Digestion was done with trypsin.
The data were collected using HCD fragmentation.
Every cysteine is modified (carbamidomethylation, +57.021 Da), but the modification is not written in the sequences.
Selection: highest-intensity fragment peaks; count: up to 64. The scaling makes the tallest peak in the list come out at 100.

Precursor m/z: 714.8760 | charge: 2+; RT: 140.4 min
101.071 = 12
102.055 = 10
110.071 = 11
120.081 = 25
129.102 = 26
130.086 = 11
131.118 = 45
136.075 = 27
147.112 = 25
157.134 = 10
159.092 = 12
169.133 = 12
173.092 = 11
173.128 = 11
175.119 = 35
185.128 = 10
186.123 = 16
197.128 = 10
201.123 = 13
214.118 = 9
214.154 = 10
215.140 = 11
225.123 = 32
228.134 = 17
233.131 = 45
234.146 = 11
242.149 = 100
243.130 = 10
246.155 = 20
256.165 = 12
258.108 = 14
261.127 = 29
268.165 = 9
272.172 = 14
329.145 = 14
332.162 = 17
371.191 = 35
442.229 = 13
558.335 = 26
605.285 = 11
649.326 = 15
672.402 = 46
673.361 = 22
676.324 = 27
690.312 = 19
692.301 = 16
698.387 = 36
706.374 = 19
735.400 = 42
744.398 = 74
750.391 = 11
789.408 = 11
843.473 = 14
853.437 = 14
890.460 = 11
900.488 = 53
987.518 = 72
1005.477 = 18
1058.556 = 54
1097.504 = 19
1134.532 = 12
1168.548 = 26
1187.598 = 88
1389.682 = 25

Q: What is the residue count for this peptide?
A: The peptide is 14 residues long.

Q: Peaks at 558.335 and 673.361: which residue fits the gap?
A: Gap 115.026: aspartate (D), residue mass 115.027.

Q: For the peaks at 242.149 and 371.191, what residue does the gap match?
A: Spacing 129.042 -> glutamate (E), residue mass 129.043.

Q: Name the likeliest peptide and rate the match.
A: LQEASGVADALQAR
Probability: 99%

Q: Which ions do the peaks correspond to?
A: 101.071 is immonium Q, 102.055 is immonium E, 157.134 is int. AL-CO, 175.119 is y1, 185.128 is int. AL, 214.154 is a2, 225.123 is b2-NH3, 228.134 is int. GVA, 242.149 is b2, 246.155 is y2, 258.108 is int. QE, 329.145 is int. QEA, 371.191 is b3, 442.229 is b4, 558.335 is y5, 649.326 is y13-H2O^2+, 673.361 is y6, 744.398 is y7, 843.473 is y8, 900.488 is y9, 987.518 is y10, 1058.556 is y11, 1187.598 is y12

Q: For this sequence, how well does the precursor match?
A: That is an error of +0.4 ppm, since the calculated m/z is 714.8757.

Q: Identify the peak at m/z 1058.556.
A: Ion: y11. m/z: 1058.556. Corresponds to the last 11 residues (ASGVADALQAR), charge 1+.

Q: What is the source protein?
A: Ciliary rootlet coiled-coil protein 2 (CROCC2, H7BZ55), residues 1248 to 1261.